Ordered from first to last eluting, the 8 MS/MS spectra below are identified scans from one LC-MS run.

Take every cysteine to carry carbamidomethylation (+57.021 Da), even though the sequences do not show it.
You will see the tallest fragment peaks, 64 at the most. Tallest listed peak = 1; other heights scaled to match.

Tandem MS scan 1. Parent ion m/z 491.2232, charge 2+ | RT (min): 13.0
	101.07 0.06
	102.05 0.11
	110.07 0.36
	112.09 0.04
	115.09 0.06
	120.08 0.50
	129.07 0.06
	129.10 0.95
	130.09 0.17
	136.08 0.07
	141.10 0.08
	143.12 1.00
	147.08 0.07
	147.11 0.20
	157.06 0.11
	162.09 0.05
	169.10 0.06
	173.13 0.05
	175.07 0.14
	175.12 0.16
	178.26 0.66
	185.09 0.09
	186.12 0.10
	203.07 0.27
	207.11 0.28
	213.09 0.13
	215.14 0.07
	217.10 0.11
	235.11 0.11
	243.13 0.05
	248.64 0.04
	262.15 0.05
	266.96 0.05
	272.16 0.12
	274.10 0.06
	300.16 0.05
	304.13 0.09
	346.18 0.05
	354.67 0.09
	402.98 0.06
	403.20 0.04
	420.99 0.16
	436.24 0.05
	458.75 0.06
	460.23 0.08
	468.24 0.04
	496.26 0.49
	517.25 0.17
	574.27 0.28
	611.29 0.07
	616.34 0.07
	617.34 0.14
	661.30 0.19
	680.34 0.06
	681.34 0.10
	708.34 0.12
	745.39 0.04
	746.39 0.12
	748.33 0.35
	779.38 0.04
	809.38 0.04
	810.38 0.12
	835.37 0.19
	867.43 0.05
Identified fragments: 175.12 y1 | 262.15 y2 | 496.26 y4 | 248.64 y4 2+ | 611.29 y5 | 708.34 y6 | 354.67 y6 2+ | 779.38 y7 | 203.07 b2 | 274.10 b3 | 175.07 a2 | 110.07 imm H | 112.09 imm R-NH3
Peptide call: SDAPDPHSR
Estimated confidence: 99%
Monoisotopic mass: 980.4312 Da
Bond coverage: 6 of 8
Neutral mass: 980.432 Da

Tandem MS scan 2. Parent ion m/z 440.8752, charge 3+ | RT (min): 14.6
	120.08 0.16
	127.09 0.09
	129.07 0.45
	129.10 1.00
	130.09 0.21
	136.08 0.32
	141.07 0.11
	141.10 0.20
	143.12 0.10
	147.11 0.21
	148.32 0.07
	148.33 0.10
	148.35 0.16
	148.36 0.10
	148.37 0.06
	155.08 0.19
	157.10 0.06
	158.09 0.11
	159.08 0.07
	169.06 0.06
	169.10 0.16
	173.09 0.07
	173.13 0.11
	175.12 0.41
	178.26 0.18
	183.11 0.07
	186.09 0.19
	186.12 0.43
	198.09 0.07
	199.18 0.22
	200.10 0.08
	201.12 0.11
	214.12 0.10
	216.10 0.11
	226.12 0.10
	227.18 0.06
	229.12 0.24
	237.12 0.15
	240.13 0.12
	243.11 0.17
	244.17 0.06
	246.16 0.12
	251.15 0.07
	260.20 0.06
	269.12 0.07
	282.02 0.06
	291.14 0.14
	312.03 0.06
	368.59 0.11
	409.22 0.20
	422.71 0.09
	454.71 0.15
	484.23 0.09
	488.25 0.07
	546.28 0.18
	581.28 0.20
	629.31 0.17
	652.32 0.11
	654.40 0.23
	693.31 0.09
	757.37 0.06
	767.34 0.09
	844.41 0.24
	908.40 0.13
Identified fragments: 175.12 y1 | 246.16 y2 | 409.22 y3 | 546.28 y4 | 693.31 y5 | 908.40 y7 | 454.71 y7 2+ | 129.07 b2 | 200.10 b3 | 158.09 y1-NH3 | 629.31 y5-CH4SO | 757.37 y6-CH4SO | 844.41 y7-CH4SO | 422.71 y7-CH4SO 2+ | 243.11 int(GAN) | 136.08 imm Y
Peptide call: AGANVSQM[+15.9949]HYAR
Estimated confidence: 99%
Monoisotopic mass: 1319.6041 Da
Bond coverage: 8 of 11
Neutral mass: 1319.604 Da

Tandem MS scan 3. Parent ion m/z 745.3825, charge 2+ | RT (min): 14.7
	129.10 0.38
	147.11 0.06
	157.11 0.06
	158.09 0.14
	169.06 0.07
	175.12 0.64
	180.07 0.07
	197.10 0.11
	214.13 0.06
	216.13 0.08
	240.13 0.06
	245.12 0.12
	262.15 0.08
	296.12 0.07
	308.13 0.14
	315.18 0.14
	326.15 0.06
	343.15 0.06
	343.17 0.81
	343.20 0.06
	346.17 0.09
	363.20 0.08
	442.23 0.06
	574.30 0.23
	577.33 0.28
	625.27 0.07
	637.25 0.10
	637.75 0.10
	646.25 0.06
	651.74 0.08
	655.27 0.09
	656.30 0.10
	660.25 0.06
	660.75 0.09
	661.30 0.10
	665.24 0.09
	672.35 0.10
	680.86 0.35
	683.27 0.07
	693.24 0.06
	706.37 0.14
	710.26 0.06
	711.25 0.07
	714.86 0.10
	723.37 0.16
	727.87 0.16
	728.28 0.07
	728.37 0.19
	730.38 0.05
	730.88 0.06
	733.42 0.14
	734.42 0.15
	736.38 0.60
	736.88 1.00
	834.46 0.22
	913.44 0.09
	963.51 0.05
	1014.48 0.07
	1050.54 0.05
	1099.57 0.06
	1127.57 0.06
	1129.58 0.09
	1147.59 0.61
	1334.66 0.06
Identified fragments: 175.12 y1 | 262.15 y2 | 363.20 y3 | 577.33 y5 | 706.37 y6 | 834.46 y7 | 963.51 y8 | 1050.54 y9 | 1147.59 y10 | 574.30 y10 2+ | 680.86 y12 2+ | 343.17 b3 | 656.30 b6 | 913.44 b8 | 1014.48 b9 | 1127.57 b10 | 157.11 y1-H2O | 158.09 y1-NH3 | 245.12 y2-NH3 | 346.17 y3-NH3 | 1129.58 y10-H2O | 672.35 y12-NH3 2+ | 169.06 b2-H2O | 326.15 b3-NH3 | 315.18 a3 | 1099.57 a10 | 736.38 p-H2O 2+ | 736.88 p-NH3 2+ | 214.13 int(GR) | 442.23 int(PSEK)
Peptide call: EGRPSEKETLTSR
Estimated confidence: 99%
Monoisotopic mass: 1488.7532 Da
Bond coverage: 11 of 12
Neutral mass: 1488.750 Da

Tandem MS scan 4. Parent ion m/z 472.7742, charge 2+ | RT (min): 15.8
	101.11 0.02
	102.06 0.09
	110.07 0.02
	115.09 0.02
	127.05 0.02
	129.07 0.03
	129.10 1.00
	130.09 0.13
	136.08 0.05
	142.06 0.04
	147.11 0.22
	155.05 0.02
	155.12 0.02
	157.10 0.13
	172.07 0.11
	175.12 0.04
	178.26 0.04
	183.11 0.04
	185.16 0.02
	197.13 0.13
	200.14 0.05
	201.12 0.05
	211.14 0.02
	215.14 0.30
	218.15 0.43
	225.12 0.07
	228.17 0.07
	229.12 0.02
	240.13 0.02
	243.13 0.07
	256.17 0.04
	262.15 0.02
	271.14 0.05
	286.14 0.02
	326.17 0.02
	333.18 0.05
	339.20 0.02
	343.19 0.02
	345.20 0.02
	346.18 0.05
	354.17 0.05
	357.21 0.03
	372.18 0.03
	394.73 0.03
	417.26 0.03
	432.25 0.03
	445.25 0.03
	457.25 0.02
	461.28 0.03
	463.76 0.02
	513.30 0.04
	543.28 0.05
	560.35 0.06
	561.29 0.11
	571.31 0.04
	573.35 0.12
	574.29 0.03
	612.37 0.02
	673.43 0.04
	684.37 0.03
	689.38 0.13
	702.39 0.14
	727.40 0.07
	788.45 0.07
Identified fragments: 147.11 y1 | 218.15 y2 | 333.18 y3 | 432.25 y4 | 561.29 y5 | 689.38 y6 | 345.20 y6 2+ | 788.45 y7 | 394.73 y7 2+ | 157.10 b2 | 256.17 b3 | 513.30 b5 | 612.37 b6 | 727.40 b7 | 130.09 y1-NH3 | 200.14 y2-H2O | 201.12 y2-NH3 | 543.28 y5-H2O | 129.10 a2 | 228.17 a3 | 229.12 int(EV) | 286.14 int(VDA) | 339.20 int(VKE-H2O) | 357.21 int(VKE) | 101.11 imm K | 102.06 imm E
Peptide call: GVVKEVDAK
Estimated confidence: 99%
Monoisotopic mass: 943.5338 Da
Bond coverage: 7 of 8
Neutral mass: 943.534 Da

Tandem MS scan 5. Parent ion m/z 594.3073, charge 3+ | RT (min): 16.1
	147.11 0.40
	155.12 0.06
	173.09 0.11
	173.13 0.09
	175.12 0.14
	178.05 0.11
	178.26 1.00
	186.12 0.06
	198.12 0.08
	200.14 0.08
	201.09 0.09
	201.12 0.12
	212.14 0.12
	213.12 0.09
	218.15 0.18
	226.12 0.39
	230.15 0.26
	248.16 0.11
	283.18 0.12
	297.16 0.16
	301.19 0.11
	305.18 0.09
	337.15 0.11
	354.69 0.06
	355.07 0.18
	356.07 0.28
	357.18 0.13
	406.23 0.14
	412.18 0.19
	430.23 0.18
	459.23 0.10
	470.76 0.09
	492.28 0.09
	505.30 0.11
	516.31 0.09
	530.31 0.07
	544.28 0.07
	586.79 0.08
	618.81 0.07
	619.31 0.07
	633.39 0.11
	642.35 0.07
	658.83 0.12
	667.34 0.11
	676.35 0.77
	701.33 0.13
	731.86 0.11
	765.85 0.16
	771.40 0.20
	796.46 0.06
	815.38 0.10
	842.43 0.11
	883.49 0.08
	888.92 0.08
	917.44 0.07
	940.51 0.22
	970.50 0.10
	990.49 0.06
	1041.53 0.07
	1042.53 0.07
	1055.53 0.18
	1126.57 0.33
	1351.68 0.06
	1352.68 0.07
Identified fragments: 147.11 y1 | 248.16 y2 | 305.18 y3 | 406.23 y4 | 505.30 y5 | 633.39 y6 | 796.46 y7 | 883.49 y8 | 940.51 y9 | 470.76 y9 2+ | 1055.53 y10 | 1126.57 y11 | 1351.68 y13 | 676.35 y13 2+ | 230.15 b2 | 301.19 b3 | 430.23 b4 | 618.81 y12-H2O 2+ | 619.31 y12-NH3 2+ | 667.34 y13-H2O 2+ | 731.86 y14-H2O 2+ | 212.14 b2-H2O | 213.12 b2-NH3 | 283.18 b3-H2O | 354.69 b7-H2O 2+ | 173.09 int(AE-CO) | 173.13 int(VT-CO) | 198.12 int(PQ-CO) | 200.14 int(KA) | 201.09 int(AE) | 201.12 int(VT) | 226.12 int(PQ) | 297.16 int(PQA) | 412.18 int(PQAD) | 492.28 int(YKVT) | 1352.68 y13 M+1
Peptide call: TKAEPQADGSYKVTGTK
Estimated confidence: 99%
Monoisotopic mass: 1779.9003 Da
Bond coverage: 14 of 16
Neutral mass: 1779.900 Da
Looks chimeric with: RVEASVEAQAK (2+), giving 218.15 y2 | 642.35 b6 | 771.40 b7 | 842.43 b8 | 970.50 b9 | 1041.53 b10

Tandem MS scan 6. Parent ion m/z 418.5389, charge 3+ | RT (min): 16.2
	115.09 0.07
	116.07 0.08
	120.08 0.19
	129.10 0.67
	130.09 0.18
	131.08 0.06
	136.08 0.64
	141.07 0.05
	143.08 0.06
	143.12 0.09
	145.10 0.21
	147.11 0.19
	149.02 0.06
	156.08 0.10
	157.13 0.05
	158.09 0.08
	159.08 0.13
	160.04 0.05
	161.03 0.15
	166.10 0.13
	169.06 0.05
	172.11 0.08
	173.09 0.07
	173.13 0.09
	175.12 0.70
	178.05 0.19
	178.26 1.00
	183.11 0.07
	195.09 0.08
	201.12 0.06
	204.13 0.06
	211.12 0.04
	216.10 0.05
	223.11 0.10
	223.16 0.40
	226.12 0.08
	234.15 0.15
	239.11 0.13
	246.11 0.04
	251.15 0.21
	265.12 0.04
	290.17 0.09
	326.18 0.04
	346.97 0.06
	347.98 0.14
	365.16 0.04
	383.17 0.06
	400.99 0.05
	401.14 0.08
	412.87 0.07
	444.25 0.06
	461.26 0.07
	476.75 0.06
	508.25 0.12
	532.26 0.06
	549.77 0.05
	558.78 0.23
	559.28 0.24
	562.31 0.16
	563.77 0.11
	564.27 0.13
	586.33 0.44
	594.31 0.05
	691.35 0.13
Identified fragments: 175.12 y1 | 290.17 y4 2+ | 508.25 y8 2+ | 558.78 y9 2+ | 239.11 b2 | 383.17 b4 | 158.09 y1-NH3 | 461.26 y3-NH3 | 562.31 y4-NH3 | 691.35 y5-NH3 | 549.77 y9-H2O 2+ | 365.16 b4-H2O | 211.12 a2 | 246.11 int(TGS) | 120.08 imm F | 136.08 imm Y | 559.28 y9 2+ M+1
Peptide call: HTGSYETFRR
Estimated confidence: 99%
Monoisotopic mass: 1252.5949 Da
Bond coverage: 5 of 9
Neutral mass: 1252.595 Da

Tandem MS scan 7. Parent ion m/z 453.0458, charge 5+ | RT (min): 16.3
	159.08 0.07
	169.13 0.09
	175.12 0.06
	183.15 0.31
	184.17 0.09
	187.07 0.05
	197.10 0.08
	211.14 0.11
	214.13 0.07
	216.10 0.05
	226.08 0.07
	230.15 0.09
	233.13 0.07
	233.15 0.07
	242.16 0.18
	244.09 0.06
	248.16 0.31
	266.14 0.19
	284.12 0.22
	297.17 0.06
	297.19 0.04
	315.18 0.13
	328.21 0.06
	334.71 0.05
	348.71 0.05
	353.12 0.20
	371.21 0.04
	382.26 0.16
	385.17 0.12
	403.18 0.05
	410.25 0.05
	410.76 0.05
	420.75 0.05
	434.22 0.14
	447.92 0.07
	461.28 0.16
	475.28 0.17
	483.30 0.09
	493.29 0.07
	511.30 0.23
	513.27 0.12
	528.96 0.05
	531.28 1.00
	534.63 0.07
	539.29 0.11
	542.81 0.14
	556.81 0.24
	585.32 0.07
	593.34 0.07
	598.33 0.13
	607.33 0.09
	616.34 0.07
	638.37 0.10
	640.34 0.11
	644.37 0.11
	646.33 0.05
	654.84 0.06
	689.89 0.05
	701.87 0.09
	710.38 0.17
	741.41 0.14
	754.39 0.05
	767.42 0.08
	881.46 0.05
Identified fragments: 248.16 y2 | 434.22 y4 | 531.28 y5 | 266.14 y5 2+ | 644.37 y6 | 741.41 y7 | 371.21 y7 2+ | 689.89 y13 2+ | 159.08 b2 | 315.18 b3 | 511.30 b5 | 640.34 b6 | 754.39 b7 | 230.15 y2-H2O | 513.27 y5-H2O | 297.17 b3-H2O | 493.29 b5-H2O | 483.30 a5 | 284.12 int(PGE) | 297.19 int(PAK) | 385.17 int(PGET) | 410.25 int(GRPV)
Peptide call: TGRPVENEGQRPAKPLPGETK
Estimated confidence: 99%
Monoisotopic mass: 2260.1924 Da
Bond coverage: 11 of 20
Neutral mass: 2260.193 Da

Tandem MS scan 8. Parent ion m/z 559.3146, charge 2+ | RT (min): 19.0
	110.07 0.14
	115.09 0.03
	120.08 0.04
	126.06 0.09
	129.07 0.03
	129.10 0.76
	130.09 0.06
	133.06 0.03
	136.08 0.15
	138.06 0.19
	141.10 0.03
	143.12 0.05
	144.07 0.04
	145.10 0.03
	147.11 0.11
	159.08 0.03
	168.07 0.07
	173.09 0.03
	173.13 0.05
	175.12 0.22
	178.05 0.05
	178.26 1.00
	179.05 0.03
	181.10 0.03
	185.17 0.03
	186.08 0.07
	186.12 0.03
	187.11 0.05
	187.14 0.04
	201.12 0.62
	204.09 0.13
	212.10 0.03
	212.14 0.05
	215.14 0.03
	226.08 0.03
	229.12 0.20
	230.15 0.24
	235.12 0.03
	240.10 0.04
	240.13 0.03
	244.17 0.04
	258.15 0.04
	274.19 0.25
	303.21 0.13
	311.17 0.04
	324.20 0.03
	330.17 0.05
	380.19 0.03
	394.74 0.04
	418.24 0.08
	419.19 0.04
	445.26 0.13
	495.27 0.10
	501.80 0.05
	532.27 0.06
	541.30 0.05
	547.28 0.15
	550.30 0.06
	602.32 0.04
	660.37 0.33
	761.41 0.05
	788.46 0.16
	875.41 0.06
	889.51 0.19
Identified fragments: 147.11 y1 | 303.21 y2 | 418.24 y3 | 547.28 y4 | 660.37 y5 | 788.46 y6 | 394.74 y6 2+ | 889.51 y7 | 445.26 y7 2+ | 501.80 y8 2+ | 229.12 b2 | 330.17 b3 | 129.10 y1-H2O | 130.09 y1-NH3 | 201.12 a2
Peptide call: DITKLEDRK
Estimated confidence: 99%
Monoisotopic mass: 1116.6139 Da
Bond coverage: 8 of 8
Neutral mass: 1116.615 Da

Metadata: Enzymatic digestion was performed using trypsin. Precursors were fragmented using HCD; instrument: Orbitrap Fusion Lumos.